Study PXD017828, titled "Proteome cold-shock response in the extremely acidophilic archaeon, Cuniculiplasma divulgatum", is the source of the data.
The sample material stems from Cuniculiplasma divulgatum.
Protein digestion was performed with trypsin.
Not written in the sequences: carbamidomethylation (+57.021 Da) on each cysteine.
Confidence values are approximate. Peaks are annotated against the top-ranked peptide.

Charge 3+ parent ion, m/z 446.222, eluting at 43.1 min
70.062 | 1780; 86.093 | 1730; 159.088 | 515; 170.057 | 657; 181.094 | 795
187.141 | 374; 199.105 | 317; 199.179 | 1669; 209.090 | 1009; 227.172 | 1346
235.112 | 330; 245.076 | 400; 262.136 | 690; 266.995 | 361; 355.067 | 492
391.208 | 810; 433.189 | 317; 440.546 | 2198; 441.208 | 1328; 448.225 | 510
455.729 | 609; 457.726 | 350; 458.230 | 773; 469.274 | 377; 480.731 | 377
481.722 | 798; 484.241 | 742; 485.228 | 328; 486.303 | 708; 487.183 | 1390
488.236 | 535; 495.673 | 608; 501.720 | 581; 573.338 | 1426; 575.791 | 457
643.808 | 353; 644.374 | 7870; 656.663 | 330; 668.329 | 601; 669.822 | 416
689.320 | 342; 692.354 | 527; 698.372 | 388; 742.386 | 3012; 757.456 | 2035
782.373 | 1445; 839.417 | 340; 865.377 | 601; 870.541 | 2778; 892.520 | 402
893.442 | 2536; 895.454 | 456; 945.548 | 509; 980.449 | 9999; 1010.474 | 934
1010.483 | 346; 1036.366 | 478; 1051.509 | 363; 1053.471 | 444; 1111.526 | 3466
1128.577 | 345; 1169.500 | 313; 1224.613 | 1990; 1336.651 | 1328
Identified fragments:
488.236  y4+
698.372  y6+
1051.509  y9+
575.791  y10++
440.546  precursor-NH3+++
1336.651  precursor+
Ranking: {"WVDTHPIPEDK": "strong"}
PTMs: none
Elemental formula: C61H89N15O19
Monoisotopic mass: 1335.6459 Da
Matched intensity: 7%
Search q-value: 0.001
Observed mass: 1335.644 Da